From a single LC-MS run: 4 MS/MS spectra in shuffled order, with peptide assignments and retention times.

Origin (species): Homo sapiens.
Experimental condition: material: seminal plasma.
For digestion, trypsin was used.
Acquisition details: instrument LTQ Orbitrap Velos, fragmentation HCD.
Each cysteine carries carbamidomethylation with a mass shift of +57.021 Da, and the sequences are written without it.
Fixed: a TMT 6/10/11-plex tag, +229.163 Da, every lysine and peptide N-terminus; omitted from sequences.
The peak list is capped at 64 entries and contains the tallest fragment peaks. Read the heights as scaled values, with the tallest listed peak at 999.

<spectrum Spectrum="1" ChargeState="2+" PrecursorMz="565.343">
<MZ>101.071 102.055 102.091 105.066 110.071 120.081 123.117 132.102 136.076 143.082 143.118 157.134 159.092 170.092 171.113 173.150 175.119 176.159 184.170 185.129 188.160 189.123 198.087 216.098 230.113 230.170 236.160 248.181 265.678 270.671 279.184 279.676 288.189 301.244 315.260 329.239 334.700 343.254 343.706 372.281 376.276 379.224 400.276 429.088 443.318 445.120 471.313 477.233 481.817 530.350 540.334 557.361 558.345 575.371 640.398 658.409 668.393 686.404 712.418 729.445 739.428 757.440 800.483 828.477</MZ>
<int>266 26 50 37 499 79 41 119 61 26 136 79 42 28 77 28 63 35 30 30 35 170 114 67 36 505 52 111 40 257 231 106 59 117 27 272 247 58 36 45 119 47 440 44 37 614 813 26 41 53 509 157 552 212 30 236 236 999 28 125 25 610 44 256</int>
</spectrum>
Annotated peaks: 101.071 = immonium Q; 132.102 = y1; 143.082 = internal AA; 157.134 = internal AL-CO; 171.113 = y2-H2O; 185.129 = internal AL; 189.123 = y2; 198.087 = internal SQ-H2O; 216.098 = internal SQ; 230.113 = internal AAS; 230.170 = whole tag; 301.244 = a1; 329.239 = b1; 372.281 = a2; 400.276 = b2; 443.318 = a3; 471.313 = b3; 530.350 = a4; 540.334 = b4-H2O; 558.345 = b4; 658.409 = a5; 668.393 = b5-H2O; 686.404 = b5; 729.445 = a6; 739.428 = b6-H2O; 757.440 = b6; 800.483 = a7; 828.477 = b7
Possible identities:
- VAASQAALGL, 99%
Eluted at 144.5 min

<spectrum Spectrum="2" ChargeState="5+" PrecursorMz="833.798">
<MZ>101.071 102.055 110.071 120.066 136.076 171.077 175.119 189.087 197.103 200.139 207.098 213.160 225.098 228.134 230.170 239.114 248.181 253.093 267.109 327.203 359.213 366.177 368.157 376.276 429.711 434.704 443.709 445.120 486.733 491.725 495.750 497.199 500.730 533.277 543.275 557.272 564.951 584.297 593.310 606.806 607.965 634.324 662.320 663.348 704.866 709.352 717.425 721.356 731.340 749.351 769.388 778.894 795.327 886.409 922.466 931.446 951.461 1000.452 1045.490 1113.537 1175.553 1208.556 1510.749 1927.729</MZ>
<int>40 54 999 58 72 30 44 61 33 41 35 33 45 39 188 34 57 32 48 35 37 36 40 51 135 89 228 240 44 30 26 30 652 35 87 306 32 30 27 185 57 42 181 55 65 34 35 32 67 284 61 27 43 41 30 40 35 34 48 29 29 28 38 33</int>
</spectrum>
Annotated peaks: 101.071 = immonium Q; 102.055 = y1-H2O; 110.071 = immonium H; 120.066 = y1; 136.076 = immonium Y; 189.087 = y2-H2O; 197.103 = internal SH-CO; 200.139 = internal NI-CO; 207.098 = y2; 213.160 = internal IV; 225.098 = internal SH; 228.134 = internal NI; 230.170 = whole tag; 239.114 = internal EH-CO; 253.093 = internal DH; 267.109 = internal EH; 327.203 = internal NIV; 359.213 = b1; 366.177 = internal HEV; 368.157 = internal TEH; 434.704 = b6-H2O(2+); 443.709 = b6(2+); 491.725 = b7-H2O(2+); 497.199 = internal TEHE; 500.730 = b7(2+); 533.277 = b3; 557.272 = b8(2+); 564.951 = b13(3+); 606.806 = b9(2+); 607.965 = b14(3+); 634.324 = a4; 662.320 = b4; 663.348 = b10(2+); 704.866 = b11-H2O(2+); 721.356 = a5; 731.340 = b5-H2O; 749.351 = b5; 769.388 = b12-H2O(2+); 886.409 = b6; 931.446 = y8; 1000.452 = b7; 1045.490 = y9; 1113.537 = b8; 1175.553 = b19(2+); 1208.556 = y10
Possible identities:
- ESSESHNIVITEHEVAQDDHLTQQYNEDRNPIST, 99%
Eluted at 141.3 min

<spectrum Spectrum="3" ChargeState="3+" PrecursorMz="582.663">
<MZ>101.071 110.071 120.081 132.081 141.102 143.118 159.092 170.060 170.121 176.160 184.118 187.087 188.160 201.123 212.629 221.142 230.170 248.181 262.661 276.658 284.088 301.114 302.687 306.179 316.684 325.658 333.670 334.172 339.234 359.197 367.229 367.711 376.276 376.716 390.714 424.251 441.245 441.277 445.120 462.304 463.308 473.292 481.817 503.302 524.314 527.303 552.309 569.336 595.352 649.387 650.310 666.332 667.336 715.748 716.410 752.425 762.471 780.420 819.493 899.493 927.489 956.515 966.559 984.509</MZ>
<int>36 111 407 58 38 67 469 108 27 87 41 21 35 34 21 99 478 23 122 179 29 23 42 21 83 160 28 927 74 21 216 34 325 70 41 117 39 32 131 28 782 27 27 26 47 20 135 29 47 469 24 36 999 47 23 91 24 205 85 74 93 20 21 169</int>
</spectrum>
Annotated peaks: 101.071 = immonium Q; 110.071 = immonium H; 120.081 = immonium F; 159.092 = immonium W; 184.118 = b1(2+); 212.629 = b2(2+); 230.170 = whole tag; 276.658 = b3(2+); 301.114 = internal GQD; 316.684 = y3-NH3(2+); 325.658 = b4-NH3(2+); 334.172 = b4(2+); 339.234 = a1; 367.229 = b1; 376.276 = y1; 390.714 = b5(2+); 424.251 = b2; 463.308 = y2; 524.314 = a3; 552.309 = b3; 649.387 = y3; 650.310 = b4-NH3; 667.336 = b4; 752.425 = a5; 762.471 = y4; 780.420 = b5; 819.493 = y5; 899.493 = a6; 927.489 = b6; 956.515 = a7; 966.559 = y6; 984.509 = b7
Possible identities:
- HGQDLFGIWSK, 99%
Eluted at 166.6 min

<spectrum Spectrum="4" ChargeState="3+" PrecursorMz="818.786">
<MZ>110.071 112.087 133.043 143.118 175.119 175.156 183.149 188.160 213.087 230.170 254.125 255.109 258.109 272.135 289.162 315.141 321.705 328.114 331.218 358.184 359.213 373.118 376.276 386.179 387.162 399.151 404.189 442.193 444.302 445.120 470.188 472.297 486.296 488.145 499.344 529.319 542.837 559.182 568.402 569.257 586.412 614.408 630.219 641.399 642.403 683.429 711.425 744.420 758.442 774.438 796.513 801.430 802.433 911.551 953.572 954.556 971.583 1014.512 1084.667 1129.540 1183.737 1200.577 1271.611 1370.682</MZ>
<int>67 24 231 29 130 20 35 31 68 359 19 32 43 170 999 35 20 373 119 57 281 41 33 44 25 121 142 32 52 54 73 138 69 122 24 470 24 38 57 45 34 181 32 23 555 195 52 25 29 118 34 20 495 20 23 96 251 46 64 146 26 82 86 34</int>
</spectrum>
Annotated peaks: 112.087 = immonium R-NH3; 133.043 = immonium C(cam); 175.119 = y1; 213.087 = internal PD; 230.170 = whole tag; 258.109 = internal DAA; 272.135 = y2-NH3; 289.162 = y2; 328.114 = internal PDD; 331.218 = a1; 359.213 = b1; 373.118 = internal CPD; 386.179 = y3-H2O; 387.162 = y3-NH3; 399.151 = internal PDDA; 404.189 = y3; 444.302 = a2; 470.188 = internal PDDAA; 472.297 = b2; 486.296 = y6(2+); 488.145 = internal CPDD; 529.319 = b3; 542.837 = y7(2+); 568.402 = internal PIK; 569.257 = internal PDDAAV; 614.408 = a4; 642.403 = b4; 683.429 = internal PIKN[Deamidated]; 744.420 = y4-NH3; 774.438 = a5; 802.433 = b5; 954.556 = y6-NH3; 971.583 = y6; 1014.512 = b7; 1084.667 = y7; 1129.540 = b8; 1183.737 = y8; 1200.577 = b9; 1271.611 = b10; 1370.682 = b11
Possible identities:
- ELGICPDDAAVIPIKN[Deamidated]NR, 98%
Eluted at 160.4 min